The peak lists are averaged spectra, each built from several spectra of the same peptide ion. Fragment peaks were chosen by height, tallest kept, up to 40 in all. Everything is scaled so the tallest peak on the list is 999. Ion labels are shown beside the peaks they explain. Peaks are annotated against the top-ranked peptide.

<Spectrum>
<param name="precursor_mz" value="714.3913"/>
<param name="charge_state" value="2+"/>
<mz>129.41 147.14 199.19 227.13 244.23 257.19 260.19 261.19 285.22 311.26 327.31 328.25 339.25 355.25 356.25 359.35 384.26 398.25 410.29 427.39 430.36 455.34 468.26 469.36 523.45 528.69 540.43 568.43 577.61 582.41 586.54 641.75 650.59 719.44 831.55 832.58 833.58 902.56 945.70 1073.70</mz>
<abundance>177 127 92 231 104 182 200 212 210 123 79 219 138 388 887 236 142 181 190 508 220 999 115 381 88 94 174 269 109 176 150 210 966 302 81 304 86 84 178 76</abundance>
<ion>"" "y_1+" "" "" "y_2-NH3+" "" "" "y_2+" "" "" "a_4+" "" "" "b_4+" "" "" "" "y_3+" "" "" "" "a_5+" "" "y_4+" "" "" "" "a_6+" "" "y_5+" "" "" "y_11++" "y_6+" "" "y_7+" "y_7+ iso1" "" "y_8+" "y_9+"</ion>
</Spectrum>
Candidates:
* GAPEQILHLAHNK: 99%
Elemental formula: C63H102N20O18 | Monoisotopic mass: 1426.7681 Da | Share of listed intensity explained: 50% | Cleavages seen: 10 of 12 | Order taken from the database: G1-A2, P3-E4

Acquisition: organism=Zea mays. Fragmentation method: HCD. Expect fragment mass errors of up to 0.5 m/z.